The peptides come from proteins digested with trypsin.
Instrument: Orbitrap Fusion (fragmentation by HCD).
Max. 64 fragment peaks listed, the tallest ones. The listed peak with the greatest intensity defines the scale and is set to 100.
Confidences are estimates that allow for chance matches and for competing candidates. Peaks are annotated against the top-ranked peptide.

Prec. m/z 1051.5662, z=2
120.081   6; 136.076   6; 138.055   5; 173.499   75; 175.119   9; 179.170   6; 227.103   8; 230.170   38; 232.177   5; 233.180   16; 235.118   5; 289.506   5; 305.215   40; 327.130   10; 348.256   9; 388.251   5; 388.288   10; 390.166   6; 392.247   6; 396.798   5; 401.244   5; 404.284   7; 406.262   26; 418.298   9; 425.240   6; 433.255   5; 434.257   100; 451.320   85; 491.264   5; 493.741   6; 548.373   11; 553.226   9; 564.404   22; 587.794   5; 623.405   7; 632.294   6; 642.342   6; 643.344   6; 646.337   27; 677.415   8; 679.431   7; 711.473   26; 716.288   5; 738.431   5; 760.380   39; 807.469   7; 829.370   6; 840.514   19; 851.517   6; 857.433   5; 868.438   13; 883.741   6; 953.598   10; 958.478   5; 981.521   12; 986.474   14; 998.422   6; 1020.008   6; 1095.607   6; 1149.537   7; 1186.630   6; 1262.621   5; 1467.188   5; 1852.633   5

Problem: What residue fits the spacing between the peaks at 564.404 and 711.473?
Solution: Gap 147.069: phenylalanine (F), residue mass 147.068.

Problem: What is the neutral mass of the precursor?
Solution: Subtract 1.00728 from the m/z and multiply the result by 2: 2101.118 Da.

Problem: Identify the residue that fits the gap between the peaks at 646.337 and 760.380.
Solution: Subtraction gives 114.043, which matches the residue mass of asparagine (N) (114.043).

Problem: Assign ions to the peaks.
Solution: 120.081 is imm F, 136.076 is imm Y, 227.103 is internal PE, 305.215 is intact tag, 327.130 is internal PDN, 390.166 is internal PEY, 406.262 is a1, 434.257 is b1, 451.320 is y1, 553.226 is internal PDNPE, 564.404 is y2, 632.294 is internal PEYLE, 646.337 is b3, 711.473 is y3, 716.288 is internal PDNPEY, 760.380 is b4, 840.514 is y4, 857.433 is b5, 953.598 is y5, 958.478 is a6, 986.474 is b6, 1149.537 is b7, 1262.621 is b8

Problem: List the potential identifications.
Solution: [TMTpro]-EPDNPEYLEFLK[TMTpro]
ID confidence: 99%

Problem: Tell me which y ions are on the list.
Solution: y1, y2, y3, y4 and y5.

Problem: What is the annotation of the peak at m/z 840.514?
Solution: What appears at m/z 840.514 is y4, namely the last 4 residues (EFLK), charge 1+.

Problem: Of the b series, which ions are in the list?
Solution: b1, b3, b4, b5, b6, b7 and b8.

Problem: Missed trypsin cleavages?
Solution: Zero.